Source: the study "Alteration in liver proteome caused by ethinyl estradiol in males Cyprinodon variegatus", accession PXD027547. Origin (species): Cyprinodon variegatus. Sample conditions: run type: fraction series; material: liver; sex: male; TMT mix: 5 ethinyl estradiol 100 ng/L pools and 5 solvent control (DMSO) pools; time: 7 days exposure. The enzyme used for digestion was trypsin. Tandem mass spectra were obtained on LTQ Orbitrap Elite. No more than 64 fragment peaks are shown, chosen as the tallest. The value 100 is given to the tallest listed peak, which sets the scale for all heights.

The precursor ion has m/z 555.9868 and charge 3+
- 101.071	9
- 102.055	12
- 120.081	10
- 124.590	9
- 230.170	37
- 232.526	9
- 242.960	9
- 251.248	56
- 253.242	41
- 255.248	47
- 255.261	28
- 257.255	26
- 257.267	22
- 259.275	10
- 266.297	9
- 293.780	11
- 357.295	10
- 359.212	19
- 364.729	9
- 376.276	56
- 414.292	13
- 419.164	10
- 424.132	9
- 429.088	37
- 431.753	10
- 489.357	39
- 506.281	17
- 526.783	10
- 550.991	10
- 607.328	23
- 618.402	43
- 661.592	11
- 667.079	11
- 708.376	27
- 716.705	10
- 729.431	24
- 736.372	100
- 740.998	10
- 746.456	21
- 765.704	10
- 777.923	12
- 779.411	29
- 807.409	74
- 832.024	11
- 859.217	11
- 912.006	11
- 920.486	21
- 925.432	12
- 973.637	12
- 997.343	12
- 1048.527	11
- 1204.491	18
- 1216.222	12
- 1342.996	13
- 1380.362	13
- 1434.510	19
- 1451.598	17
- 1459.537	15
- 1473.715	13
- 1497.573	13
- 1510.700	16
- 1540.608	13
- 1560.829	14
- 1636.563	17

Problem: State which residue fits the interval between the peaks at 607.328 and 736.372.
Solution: The separation is 129.044, consistent with glutamate (E) at residue mass 129.043.

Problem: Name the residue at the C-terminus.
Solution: Lysine, symbol K.

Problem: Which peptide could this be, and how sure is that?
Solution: (tmt)-EFTEALQELK(tmt)
Match probability: 99%

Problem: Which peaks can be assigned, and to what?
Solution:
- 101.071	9 imm Q
- 102.055	12 imm E
- 120.081	10 imm F
- 124.590	9 unassigned
- 230.170	37 tag ion
- 232.526	9 unassigned
- 242.960	9 unassigned
- 251.248	56 unassigned
- 253.242	41 unassigned
- 255.248	47 unassigned
- 255.261	28 unassigned
- 257.255	26 unassigned
- 257.267	22 unassigned
- 259.275	10 unassigned
- 266.297	9 unassigned
- 293.780	11 unassigned
- 357.295	10 unassigned
- 359.212	19 b1
- 364.729	9 y4-H2O(2+)
- 376.276	56 y1
- 414.292	13 unassigned
- 419.164	10 unassigned
- 424.132	9 unassigned
- 429.088	37 unassigned
- 431.753	10 unassigned
- 489.357	39 y2
- 506.281	17 b2
- 526.783	10 unassigned
- 550.991	10 unassigned
- 607.328	23 b3
- 618.402	43 y3
- 661.592	11 unassigned
- 667.079	11 unassigned
- 708.376	27 a4
- 716.705	10 unassigned
- 729.431	24 y4-NH3
- 736.372	100 b4
- 740.998	10 unassigned
- 746.456	21 y4
- 765.704	10 unassigned
- 777.923	12 unassigned
- 779.411	29 a5
- 807.409	74 b5
- 832.024	11 unassigned
- 859.217	11 unassigned
- 912.006	11 unassigned
- 920.486	21 b6
- 925.432	12 unassigned
- 973.637	12 unassigned
- 997.343	12 unassigned
- 1048.527	11 unassigned
- 1204.491	18 unassigned
- 1216.222	12 unassigned
- 1342.996	13 unassigned
- 1380.362	13 unassigned
- 1434.510	19 unassigned
- 1451.598	17 unassigned
- 1459.537	15 unassigned
- 1473.715	13 unassigned
- 1497.573	13 unassigned
- 1510.700	16 unassigned
- 1540.608	13 unassigned
- 1560.829	14 unassigned
- 1636.563	17 unassigned